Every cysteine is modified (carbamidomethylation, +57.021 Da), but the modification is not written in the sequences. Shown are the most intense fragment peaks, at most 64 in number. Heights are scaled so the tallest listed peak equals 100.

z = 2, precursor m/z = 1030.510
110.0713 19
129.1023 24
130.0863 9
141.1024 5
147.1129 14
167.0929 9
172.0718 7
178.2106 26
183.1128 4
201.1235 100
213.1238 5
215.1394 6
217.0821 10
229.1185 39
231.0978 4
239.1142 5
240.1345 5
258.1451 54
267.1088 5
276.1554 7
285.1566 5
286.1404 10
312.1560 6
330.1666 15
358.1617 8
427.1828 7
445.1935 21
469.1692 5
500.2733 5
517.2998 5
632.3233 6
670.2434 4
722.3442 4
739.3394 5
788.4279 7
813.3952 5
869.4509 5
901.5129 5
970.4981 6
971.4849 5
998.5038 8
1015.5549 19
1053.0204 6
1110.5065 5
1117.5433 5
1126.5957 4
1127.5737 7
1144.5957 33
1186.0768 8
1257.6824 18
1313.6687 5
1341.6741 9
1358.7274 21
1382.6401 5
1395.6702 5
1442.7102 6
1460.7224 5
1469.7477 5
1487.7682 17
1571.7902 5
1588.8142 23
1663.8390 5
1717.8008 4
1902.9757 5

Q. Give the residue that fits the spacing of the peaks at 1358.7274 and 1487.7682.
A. The gap amounts to 129.0408; the matching residue is glutamate (E) at residue mass 129.0426.

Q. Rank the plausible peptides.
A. (ac)-DSNITETIENLRDQLEK
Confidence: 99%

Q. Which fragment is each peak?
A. 129.1023: y_1-H2O; 130.0863: y_1-NH3; 147.1129: y_1; 215.1394: internal-IT; 217.0821: a_2; 231.0978: internal-TE; 258.1451: y_2-H2O; 276.1554: y_2; 500.2733: y_4-NH3; 517.2998: y_4; 632.3233: y_5; 788.4279: y_6; 901.5129: y_7; 1015.5549: y_8; 1126.5957: y_9-H2O; 1127.5737: y_9-NH3; 1144.5957: y_9; 1257.6824: y_10; 1358.7274: y_11; 1469.7477: y_12-H2O; 1487.7682: y_12; 1571.7902: y_13-NH3; 1588.8142: y_13; 1902.9757: y_16

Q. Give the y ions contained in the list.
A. y1, y2, y4, y5, y6, y7, y8, y9, y10, y11, y12, y13 and y16.

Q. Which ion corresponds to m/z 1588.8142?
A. The annotation at m/z 1588.8142 is y_13, which stands for the last 13 residues (TETIENLRDQLEK), charge 1+.